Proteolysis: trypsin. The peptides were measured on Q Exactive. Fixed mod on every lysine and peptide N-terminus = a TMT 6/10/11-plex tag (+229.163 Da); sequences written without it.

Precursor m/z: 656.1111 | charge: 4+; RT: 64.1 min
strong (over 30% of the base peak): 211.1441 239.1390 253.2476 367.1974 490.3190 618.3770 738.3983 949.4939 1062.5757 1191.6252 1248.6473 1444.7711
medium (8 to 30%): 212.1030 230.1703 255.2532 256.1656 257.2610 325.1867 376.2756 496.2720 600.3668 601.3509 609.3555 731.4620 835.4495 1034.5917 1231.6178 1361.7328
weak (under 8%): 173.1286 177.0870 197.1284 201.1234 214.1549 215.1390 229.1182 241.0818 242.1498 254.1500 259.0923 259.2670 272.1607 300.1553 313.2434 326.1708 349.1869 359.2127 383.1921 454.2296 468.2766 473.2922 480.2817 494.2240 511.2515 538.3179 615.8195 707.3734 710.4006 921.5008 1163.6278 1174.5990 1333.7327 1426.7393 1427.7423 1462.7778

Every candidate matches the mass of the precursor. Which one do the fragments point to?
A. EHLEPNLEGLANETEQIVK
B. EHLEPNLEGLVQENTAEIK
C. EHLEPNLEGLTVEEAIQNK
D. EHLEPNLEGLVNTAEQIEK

C, i.e. EHLEPNLEGLTVEEAIQNK.

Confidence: 0.99
Assignments: 173.1286 [int(TV-CO)], 197.1284 [int(LT-H2O)], 201.1234 [int(TV)], 212.1030 [int(PN)], 214.1549 [int(IQ-CO)], 215.1390 [int(LT)], 229.1182 [int(VE)], 230.1703 [intact tag], 241.0818 [int(EE-H2O)], 242.1498 [int(IQ)], 254.1500 [int(GLT-H2O)], 259.0923 [int(EE)], 272.1607 [int(GLT)], 300.1553 [int(LEG)], 325.1867 [int(PNL)], 359.2127 [b1], 376.2756 [y1], 454.2296 [int(LEPN)], 468.2766 [a2], 473.2922 [y2-NH3], 490.3190 [y2], 496.2720 [b2], 511.2515 [int(PNLEG)], 600.3668 [y3-H2O], 601.3509 [y3-NH3], 609.3555 [b3], 615.8195 [b9-H2O 2+], 618.3770 [y3], 710.4006 [a4], 731.4620 [y4], 738.3983 [b4], 835.4495 [b5], 921.5008 [a6], 949.4939 [b6], 1062.5757 [b7], 1163.6278 [a8], 1174.5990 [b8-NH3], 1191.6252 [b8], 1231.6178 [b9-NH3], 1248.6473 [b9], 1333.7327 [a10], 1361.7328 [b10], 1444.7711 [b11-H2O], 1462.7778 [b11]